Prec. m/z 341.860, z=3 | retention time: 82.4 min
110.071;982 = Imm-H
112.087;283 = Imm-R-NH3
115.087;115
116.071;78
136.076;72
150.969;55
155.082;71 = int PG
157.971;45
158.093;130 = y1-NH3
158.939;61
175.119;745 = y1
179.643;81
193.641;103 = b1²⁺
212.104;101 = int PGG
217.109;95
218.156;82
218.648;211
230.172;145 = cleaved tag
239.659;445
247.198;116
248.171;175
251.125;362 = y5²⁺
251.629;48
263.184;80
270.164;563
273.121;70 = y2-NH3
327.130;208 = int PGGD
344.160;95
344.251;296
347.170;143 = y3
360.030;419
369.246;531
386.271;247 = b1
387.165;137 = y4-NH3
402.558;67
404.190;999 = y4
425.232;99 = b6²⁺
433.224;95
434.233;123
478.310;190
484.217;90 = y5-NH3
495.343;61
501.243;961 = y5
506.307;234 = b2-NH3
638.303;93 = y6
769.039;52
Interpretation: [+229.1629]-RHPGGDR
Match confidence: secure, 99%
PTMs: a TMT 6/10/11-plex tag on the N-terminus
Chemical formula: C39[13C]4H71N16[15N]O12
Theoretical neutral mass: 1022.5573 Da
Matched intensity: 59%
Bonds covered: 5 of 6
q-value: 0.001
Protein: La-related protein 1 (Larp1, Q6ZQ58)
Location: 632-638
Species: Mus musculus
Measured neutral mass: 1022.558 Da
Residues the ladder does not order: G5-D6

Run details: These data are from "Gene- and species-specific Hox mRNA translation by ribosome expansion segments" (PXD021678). Source organism: Mus musculus. 4xS1m aptamer RNA affinity pulldown from cryomilled lysates, RNase A elution, reduction/alkylation, trypsin digestion, C18 desalting, TMT 6plex labelling; nano-UPLC C18 180 min gradient, Orbitrap Elite data-dependent top-15 HCD. Recorded for this sample: strain: C3H/10T1/2; material: cell lysate; extract: 4xS1m aptamer RNA pulldown, RNase A eluate. Proteolysis was carried out with trypsin. These are HCD spectra acquired on LTQ Orbitrap Elite.